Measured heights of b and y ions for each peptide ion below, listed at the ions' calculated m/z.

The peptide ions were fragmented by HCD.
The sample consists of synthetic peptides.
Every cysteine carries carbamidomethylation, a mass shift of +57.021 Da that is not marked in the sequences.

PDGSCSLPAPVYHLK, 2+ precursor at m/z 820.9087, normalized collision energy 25
147.113 1 y1
213.087 1 b2
260.197 2 y2
270.108 5 b3
357.140 5 b4
397.256 7 y3
517.171 4 b5
560.319 6 y4
604.203 5 b6
691.314 12 b13++
714.869 12 y13++
717.287 24 b7
747.856 13 b14++
756.440 17 y6
772.382 6 y14++
827.477 5 y7
885.377 7 b9
924.530 100 y8
1037.614 9 y9
1081.498 2 b11
1124.646 8 y10
1244.562 4 b12
1284.677 7 y11
1381.620 2 b13
1428.730 5 y13

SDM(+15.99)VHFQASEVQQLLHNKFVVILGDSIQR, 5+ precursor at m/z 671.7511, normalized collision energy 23
175.119 3 y1
203.066 9 b2
252.150 2 y4++
303.178 6 y2
309.664 1 y5++
338.175 3 y6++
350.102 3 b3
394.717 13 y7++
416.262 5 y3
431.182 5 b7++
451.259 7 y8++
466.700 5 b8++
500.793 2 y9++
503.294 12 y4
510.216 3 b9++
542.642 1 y14+++
574.737 3 b10++
586.229 2 b5
618.321 18 y5
624.272 3 b11++
660.718 2 y17+++
675.342 100 y6
779.441 3 y20+++
785.723 6 b20+++
788.426 35 y7
808.452 7 y21+++
818.746 14 b21+++
832.131 3 y22+++
856.441 22 b22+++
901.510 11 y8
932.393 2 b8
1000.579 3 y9

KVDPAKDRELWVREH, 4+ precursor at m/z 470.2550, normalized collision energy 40
156.077 66 y1
228.171 3 b2
270.648 3 y4++
285.119 8 y2
343.198 20 b3
363.688 3 y5++
375.537 2 y8+++
413.879 1 y9+++
420.230 1 y6++
440.250 3 b4
441.220 19 y3
456.577 1 y10+++
480.257 4 y11+++
511.287 1 b5
512.607 57 y12+++
540.289 33 y4
550.950 6 y13+++
562.802 28 y8++
576.822 2 b10++
620.315 25 y9++
684.363 55 y10++
719.881 100 y11++
726.368 19 y5
768.408 56 y12++
825.921 5 y13++
839.452 6 y6
968.495 5 y7